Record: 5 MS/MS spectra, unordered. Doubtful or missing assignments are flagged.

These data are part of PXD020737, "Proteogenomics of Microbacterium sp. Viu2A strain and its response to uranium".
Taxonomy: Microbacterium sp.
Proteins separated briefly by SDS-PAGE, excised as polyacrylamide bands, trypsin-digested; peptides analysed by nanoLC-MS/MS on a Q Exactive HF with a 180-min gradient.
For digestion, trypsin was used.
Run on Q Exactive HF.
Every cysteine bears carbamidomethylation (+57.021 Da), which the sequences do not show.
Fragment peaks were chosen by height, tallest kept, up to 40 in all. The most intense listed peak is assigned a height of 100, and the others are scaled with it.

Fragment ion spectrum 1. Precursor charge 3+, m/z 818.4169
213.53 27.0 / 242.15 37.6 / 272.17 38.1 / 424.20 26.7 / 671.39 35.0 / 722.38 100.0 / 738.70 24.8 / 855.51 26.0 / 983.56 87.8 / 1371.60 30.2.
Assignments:
  272.17 y2
  671.39 y7
  855.51 y9
  983.56 y11
  722.38 b7
  1371.60 b13
Ranking:
1. HIDTAAIYGNEEGVGAAIAASGIPR (confidence 90%)
Chemical formula: C106H169N31O36
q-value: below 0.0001

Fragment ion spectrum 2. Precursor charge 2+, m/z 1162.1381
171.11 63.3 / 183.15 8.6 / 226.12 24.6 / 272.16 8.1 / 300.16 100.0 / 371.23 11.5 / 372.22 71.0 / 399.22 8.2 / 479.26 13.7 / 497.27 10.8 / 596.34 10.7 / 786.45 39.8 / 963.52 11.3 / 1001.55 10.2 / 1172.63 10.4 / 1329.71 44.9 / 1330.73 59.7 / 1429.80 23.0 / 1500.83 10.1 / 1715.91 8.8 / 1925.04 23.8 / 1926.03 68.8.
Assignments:
  372.22 y3
  786.45 y7
  1001.55 y9
  1329.71 y13
  1925.04 y20
  171.11 b2
  300.16 b3
  399.22 b4
  272.16 a3
  371.23 a4
  226.12 int(PQ)
  497.27 int(PLGGTA)
Ranking:
1. VAEVPLGGTAVGTGINTPLGFPQK (confidence 90%)
Chemical formula: C105H171N27O32
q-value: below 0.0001

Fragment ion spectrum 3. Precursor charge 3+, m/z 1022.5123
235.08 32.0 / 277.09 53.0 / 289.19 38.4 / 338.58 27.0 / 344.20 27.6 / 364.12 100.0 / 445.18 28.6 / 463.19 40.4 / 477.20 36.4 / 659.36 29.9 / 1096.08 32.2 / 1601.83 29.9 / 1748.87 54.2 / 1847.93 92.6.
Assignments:
  289.19 y3
  659.36 y7
  1601.83 y16
  1748.87 y17
  1847.93 y18
  1096.08 y21^2
  463.19 b4
  445.18 b4-H2O
  235.08 int(SM[+15.9949])
  277.09 int(M[+15.9949]E)
  344.20 int(PFV)
  364.12 int(SM[+15.9949]E)
  477.20 int(SM[+15.9949]EL)
Ranking:
1. VSM[+15.9949]ELGGNAPFVVFDDADLDKAVEGALAAK (confidence 60%)

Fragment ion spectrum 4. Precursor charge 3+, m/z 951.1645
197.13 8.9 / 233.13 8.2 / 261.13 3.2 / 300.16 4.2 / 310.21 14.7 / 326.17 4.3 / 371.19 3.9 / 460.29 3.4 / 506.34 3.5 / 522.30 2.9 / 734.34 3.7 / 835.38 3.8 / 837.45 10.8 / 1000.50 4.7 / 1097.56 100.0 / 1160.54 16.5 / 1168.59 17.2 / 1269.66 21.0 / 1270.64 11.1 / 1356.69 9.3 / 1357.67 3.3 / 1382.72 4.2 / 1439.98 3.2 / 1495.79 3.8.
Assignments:
  460.29 y4
  837.45 y7
  1000.50 y8
  1097.56 y9
  1168.59 y10
  1269.66 y11
  1382.72 y12
  1495.79 y13
  300.16 b3
  371.19 b4
  734.34 b7
  835.38 b8
  1160.54 b11
  1356.69 b13
  197.13 int(PV)
  310.21 int(LPV)
  326.17 int(PDL)
  522.30 int(PDLPV)
Ranking:
1. IADAYAETPDLPVLLTAPYFTEAITR (confidence 99%)
Chemical formula: C132H203N29O41
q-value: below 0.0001

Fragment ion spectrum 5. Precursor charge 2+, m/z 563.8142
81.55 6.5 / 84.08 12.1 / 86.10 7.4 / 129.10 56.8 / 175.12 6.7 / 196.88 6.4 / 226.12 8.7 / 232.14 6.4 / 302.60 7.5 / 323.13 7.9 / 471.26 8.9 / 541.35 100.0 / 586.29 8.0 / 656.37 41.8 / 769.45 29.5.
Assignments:
  175.12 y1
  232.14 y2
  541.35 y5
  656.37 y6
  769.45 y7
  471.26 b4
  84.08 K-NH3 immonium
  86.10 L/I immonium
Ranking:
1. DNKLDPVIGR (confidence 99%)
Chemical formula: C48H83N15O16
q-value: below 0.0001